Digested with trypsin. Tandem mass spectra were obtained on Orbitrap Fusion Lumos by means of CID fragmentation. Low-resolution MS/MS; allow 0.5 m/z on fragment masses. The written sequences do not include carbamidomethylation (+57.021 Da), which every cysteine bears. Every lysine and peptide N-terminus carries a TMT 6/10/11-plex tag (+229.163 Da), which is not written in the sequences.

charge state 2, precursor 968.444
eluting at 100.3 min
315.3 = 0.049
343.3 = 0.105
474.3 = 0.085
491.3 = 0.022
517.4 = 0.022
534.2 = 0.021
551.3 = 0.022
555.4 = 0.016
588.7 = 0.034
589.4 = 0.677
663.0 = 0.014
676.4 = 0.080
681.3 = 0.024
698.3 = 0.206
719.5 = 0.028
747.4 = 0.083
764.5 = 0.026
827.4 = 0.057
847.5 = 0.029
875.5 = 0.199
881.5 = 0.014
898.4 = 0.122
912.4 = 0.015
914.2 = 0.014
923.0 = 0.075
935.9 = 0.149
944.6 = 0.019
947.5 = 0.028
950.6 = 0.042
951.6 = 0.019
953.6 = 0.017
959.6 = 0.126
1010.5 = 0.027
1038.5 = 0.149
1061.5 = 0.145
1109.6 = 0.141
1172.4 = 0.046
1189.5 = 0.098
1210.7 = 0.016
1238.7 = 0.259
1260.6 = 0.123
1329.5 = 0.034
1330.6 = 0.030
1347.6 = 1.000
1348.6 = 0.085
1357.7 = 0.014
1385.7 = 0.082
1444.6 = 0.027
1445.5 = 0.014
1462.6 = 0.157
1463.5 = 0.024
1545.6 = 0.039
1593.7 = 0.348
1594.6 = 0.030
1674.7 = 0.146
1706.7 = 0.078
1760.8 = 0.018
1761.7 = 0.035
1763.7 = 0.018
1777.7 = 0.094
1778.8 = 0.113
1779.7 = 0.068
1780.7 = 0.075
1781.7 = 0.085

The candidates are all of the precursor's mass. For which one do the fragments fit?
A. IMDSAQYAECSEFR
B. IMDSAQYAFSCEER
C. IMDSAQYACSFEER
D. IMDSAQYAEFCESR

D (IMDSAQYAEFCESR).

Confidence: 99%
What each peak is: 551.3 y4 | 698.3 y5 | 827.4 y6 | 898.4 y7 | 1061.5 y8 | 1189.5 y9 | 1260.6 y10 | 1347.6 y11 | 1462.6 y12 | 1593.7 y13 | 343.3 b1 | 474.3 b2 | 589.4 b3 | 676.4 b4 | 747.4 b5 | 875.5 b6 | 1038.5 b7 | 1109.6 b8 | 1238.7 b9 | 1385.7 b10 | 1545.6 b11 | 1674.7 b12 | 1761.7 b13 | 534.2 y4-NH3 | 681.3 y5-NH3 | 1172.4 y9-NH3 | 1329.5 y11-H2O | 1444.6 y12-H2O | 315.3 a1 | 719.5 a5 | 847.5 a6 | 1010.5 a7 | 959.6 precursor-H2O²⁺ | 1348.6 y11 iso1 | 1463.5 y12 iso1 | 1594.6 y13 iso1